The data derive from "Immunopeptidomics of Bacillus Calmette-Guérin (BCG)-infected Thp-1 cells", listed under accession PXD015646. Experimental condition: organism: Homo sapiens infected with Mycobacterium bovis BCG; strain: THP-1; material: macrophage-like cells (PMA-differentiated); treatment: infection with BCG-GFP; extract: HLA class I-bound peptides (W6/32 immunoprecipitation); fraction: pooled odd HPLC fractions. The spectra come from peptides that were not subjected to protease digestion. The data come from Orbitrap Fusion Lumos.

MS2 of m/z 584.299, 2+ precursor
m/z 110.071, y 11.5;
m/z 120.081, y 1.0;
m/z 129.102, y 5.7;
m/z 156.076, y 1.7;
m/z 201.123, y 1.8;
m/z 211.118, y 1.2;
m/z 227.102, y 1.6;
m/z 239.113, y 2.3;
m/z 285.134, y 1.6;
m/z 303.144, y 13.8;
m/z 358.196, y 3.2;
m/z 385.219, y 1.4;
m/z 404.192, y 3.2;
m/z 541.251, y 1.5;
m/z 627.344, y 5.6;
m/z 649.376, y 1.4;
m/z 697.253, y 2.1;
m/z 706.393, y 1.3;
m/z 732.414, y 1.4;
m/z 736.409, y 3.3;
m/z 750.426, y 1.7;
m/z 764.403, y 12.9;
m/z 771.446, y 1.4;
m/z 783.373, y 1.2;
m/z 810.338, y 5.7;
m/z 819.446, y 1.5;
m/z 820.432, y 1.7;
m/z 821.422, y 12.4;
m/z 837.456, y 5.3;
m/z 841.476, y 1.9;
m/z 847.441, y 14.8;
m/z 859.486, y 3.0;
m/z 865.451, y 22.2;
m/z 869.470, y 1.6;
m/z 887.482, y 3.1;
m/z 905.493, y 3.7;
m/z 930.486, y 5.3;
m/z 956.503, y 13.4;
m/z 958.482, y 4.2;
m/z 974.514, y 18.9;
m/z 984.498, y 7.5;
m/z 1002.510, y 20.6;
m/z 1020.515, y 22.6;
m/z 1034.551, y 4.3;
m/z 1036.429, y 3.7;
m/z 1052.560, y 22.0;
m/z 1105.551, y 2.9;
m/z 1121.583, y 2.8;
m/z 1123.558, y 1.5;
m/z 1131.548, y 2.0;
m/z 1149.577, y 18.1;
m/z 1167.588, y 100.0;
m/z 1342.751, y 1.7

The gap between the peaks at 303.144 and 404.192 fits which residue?
Gap: 101.048 | Match: threonine (T) | Residue mass: 101.048

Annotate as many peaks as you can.
* 1167.588 = p
* 865.451 = b7
* 1052.560 = y8
* 1002.510 = b8
* 974.514 = a8
* 847.441 = b7-H2O
* 303.144 = y2
* 764.403 = b6
* 110.071 = immonium H
* 984.498 = b8-H2O
* 627.344 = b5
* 837.456 = a7
* 1034.551 = y8-H2O
* 736.409 = a6
* 404.192 = y3
* 201.123 = a2
* 285.134 = y2-H2O
* 541.251 = y4
* 385.219 = b3
* 783.373 = y6
* 120.081 = immonium F

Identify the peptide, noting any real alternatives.
- DLRLEHTHF (confidence 0.99)

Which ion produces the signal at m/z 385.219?
m/z 385.219 represents b3, namely the first 3 residues (DLR), charge 1+.

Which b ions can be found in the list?
b3, b5, b6, b7 and b8.

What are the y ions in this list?
y2, y3, y4, y6 and y8.

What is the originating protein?
Ester hydrolase C11orf54 (C11orf54, Q9H0W9, Homo sapiens), residues 261 to 269.